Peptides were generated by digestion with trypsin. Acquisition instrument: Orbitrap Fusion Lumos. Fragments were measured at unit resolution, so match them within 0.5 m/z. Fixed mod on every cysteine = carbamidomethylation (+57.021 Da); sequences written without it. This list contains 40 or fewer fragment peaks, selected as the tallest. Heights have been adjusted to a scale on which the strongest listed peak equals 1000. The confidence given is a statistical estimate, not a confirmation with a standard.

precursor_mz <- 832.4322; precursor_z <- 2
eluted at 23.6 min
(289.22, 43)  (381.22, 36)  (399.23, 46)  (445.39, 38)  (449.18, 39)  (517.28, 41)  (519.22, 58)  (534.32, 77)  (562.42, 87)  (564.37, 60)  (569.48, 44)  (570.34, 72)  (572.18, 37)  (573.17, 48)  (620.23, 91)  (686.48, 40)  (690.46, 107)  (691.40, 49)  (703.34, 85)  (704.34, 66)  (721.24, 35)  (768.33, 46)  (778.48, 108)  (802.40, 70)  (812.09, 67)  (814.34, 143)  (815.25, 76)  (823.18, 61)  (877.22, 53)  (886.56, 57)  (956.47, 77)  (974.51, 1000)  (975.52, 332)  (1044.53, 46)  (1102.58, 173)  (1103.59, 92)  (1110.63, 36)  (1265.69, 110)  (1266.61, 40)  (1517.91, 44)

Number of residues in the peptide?
16 residues in total.

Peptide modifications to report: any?
No, none to report.

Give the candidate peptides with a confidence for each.
IGVEYKPVSATGAEDK
Assignment confidence: very high, 99%
Lower-ranked matches: none in contention

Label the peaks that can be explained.
381.22,b4-H2O
399.23,b4
445.39,y4-NH3
519.22,y5
534.32,a5
562.42,b5
620.23,y6
690.46,b6
691.40,y7
778.48,y8
886.56,b8
974.51,y10
975.52,y10 13C
1044.53,b10
1102.58,y11
1103.59,y11 13C
1265.69,y12
1266.61,y12 13C
1517.91,b15